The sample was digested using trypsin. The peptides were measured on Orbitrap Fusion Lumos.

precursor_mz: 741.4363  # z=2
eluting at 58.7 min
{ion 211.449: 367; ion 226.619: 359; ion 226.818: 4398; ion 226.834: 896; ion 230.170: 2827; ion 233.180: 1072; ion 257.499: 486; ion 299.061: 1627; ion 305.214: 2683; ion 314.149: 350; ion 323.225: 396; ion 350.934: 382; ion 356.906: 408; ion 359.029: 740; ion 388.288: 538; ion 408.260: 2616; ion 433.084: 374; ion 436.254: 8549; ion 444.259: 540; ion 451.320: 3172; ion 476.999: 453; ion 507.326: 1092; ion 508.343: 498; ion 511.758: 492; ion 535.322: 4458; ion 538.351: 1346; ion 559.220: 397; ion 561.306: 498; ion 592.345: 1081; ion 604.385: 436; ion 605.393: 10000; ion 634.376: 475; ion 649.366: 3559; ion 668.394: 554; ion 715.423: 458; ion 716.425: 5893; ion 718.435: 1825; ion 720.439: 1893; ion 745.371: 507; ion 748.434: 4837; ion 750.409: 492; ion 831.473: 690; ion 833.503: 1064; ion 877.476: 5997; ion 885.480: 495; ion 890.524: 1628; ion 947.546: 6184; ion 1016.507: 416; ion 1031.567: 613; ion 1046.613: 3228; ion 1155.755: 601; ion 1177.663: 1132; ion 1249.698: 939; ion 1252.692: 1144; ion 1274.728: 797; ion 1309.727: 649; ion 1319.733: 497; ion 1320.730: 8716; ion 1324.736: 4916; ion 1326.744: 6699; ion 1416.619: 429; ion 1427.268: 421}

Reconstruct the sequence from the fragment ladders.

The neutral mass calculated from the precursor m/z 741.4363 and charge 2+ is 1480.858 Da.

The y series goes from the C-terminus, and its starting value is water plus a proton (19.018):
y1 451.320: +432.302 = K(+304.21)
y2 508.343: +57.023 = G
y3 605.393: +97.050 = P
y5 833.503: +228.110 = a gap consistent with D + L/I, or E + V, or M + P
y6 890.524: +57.021 = G
y7 947.546: +57.022 = G
y8 1046.613: +99.067 = V
Subtract the last y ion from the whole peptide (MH+): 435.25 = M with the terminal +304.21

Beginning at a proton (1.007), read the b ions from the N-terminus:
b1 436.254: +435.247 = M with the terminal +304.21
b2 535.322: +99.068 = V
b3 592.345: +57.023 = G
b4 649.366: +57.021 = G
b5 748.434: +99.068 = V
b6 877.476: +129.042 = tentatively E
Mass difference, last b ion to MH+ minus H2O: 586.38 = an unread stretch

Result: [TMTpro]-MVGGV<129.042>PGK[TMTpro], incomplete where a mass is shown.

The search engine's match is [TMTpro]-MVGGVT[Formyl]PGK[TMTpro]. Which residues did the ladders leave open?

T[Formyl] weighs 129.043, for the gap of 129.042.
Total: 1480.857 Da calculated, 1480.858 Da from the precursor.

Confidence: strong, 90%
Assigned peaks:
m/z 451.320: y1
m/z 508.343: y2
m/z 605.393: y3
m/z 833.503: y5
m/z 890.524: y6
m/z 947.546: y7
m/z 1046.613: y8
m/z 436.254: b1
m/z 535.322: b2
m/z 592.345: b3
m/z 649.366: b4
m/z 748.434: b5
m/z 877.476: b6
m/z 716.425: y4-H2O
m/z 408.260: a1
m/z 507.326: a2
m/z 720.439: a5
m/z 305.214: tag ion